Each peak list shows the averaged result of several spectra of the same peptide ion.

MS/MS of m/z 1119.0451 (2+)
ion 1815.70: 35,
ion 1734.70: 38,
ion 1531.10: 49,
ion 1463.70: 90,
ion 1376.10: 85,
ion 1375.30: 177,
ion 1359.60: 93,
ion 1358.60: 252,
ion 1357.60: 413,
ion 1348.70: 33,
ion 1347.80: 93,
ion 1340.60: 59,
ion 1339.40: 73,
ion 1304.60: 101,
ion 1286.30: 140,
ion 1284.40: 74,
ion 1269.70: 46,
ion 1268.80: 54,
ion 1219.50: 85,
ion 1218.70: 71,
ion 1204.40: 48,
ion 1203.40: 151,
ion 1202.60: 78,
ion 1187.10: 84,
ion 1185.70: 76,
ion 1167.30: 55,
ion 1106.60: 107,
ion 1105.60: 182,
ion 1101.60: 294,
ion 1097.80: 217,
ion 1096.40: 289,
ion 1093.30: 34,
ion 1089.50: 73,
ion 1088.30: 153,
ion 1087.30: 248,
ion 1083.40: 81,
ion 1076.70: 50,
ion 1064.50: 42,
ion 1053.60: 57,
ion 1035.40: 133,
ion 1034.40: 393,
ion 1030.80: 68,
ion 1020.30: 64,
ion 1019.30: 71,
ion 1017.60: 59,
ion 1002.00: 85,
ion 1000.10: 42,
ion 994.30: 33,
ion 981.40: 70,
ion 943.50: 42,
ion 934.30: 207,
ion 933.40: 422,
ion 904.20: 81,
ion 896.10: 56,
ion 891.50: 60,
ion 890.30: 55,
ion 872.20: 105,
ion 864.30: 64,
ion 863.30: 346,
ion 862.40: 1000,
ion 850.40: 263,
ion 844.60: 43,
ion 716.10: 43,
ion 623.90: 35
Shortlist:
#1 ADGGTLFLDELATAPMMVQEK - very likely, 90%
Modifications: none
Chemical formula: C97H157N23O33S2
Monoisotopic mass: 2236.0756 Da
Bonds covered: 8 of 20
Protein's organism: Escherichia coli
Interpreted peaks: 862.40 is y7, 933.40 is y8, 1034.40 is y9, 1105.60 is y10, 1218.70 is y11, 1347.80 is y12, 1083.40 is y20(2+), 890.30 is b9, 1019.30 is b10, 1203.40 is b12, 1304.60 is b13, 1734.70 is b17, 872.20 is b9-H2O, 1185.70 is b12-H2O, 1357.60 is b14-H2O, 1815.70 is b18-H2O, 863.30 is y7 M+1, 934.30 is y8 M+1, 1035.40 is y9 M+1, 1106.60 is y10 M+1, 1204.40 is b12 M+1, 1348.70 is y12 M+1, 1358.60 is b14-H2O M+1

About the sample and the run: The biological material was derived from Escherichia coli. For these spectra the fragmentation method was CID. Low-resolution MS/MS; allow 0.5 m/z on fragment masses.